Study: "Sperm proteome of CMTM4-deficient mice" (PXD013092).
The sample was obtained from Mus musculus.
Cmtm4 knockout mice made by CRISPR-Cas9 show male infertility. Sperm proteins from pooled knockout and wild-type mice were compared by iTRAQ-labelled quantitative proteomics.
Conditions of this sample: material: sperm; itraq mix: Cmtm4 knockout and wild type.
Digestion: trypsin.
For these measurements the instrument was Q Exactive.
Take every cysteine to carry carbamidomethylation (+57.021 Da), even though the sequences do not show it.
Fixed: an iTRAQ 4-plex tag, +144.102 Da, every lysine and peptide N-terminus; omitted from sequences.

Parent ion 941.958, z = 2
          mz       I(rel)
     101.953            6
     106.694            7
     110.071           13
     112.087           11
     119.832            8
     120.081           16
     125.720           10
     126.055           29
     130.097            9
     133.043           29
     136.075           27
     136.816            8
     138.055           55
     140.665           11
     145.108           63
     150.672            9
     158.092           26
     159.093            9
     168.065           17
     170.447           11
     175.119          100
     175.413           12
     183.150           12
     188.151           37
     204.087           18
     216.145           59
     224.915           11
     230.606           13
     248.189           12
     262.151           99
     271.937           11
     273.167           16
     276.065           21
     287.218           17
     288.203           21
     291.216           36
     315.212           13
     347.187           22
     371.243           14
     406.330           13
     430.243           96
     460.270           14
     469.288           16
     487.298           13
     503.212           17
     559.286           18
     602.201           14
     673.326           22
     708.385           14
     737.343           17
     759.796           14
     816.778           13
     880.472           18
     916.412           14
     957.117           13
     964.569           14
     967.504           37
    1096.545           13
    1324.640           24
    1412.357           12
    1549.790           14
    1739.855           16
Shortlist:
1) AVDENNESTACFLIR - secure, 99%
Mods: only the fixed ones
Monoisotopic mass: 1881.9013 Da
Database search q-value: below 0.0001
Source protein: Rabankyrin-5 (Ankfy1, Q810B6)
Position in protein: 732-746
Taxon: Mus musculus
Neutral mass: 1881.901 Da
Peaks accounted for: 175.119 = y1, 430.243 = b3, 145.108 = intact tag, 216.145 = b1, 967.504 = y8, 188.151 = a1, 133.043 = imm C(cam), 158.092 = y1-NH3, 1324.640 = y11, 673.326 = b5, 288.203 = y2, 559.286 = b4, 880.472 = y7, 287.218 = a2, 120.081 = imm F, 708.385 = y5, 916.412 = b7, 1096.545 = y9, 315.212 = b2, 112.087 = imm R-NH3